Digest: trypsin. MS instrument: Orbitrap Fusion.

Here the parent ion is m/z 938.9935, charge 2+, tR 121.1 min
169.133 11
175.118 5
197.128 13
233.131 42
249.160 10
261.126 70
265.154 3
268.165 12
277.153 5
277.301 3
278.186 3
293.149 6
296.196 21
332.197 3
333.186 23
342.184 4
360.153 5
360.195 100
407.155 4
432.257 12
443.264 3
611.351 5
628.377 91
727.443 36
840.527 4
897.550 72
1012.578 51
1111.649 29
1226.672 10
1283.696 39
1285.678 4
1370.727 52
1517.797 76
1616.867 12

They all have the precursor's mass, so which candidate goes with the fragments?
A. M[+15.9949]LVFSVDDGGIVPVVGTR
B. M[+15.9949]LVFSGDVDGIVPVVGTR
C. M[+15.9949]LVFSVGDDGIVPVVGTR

The answer is M[+15.9949]LVFSGDVDGIVPVVGTR, option B.

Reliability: confident, 99%
Peak annotations: 175.118 -> y1; 333.186 -> y3; 432.257 -> y4; 628.377 -> y6; 727.443 -> y7; 840.527 -> y8; 897.550 -> y9; 1012.578 -> y10; 1111.649 -> y11; 1226.672 -> y12; 1283.696 -> y13; 1370.727 -> y14; 1517.797 -> y15; 1616.867 -> y16; 261.126 -> b2; 360.195 -> b3; 611.351 -> y6-NH3; 197.128 -> b2-CH4SO; 296.196 -> b3-CH4SO; 342.184 -> b3-H2O; 443.264 -> b4-CH4SO; 233.131 -> a2; 332.197 -> a3; 407.155 -> FSGD internal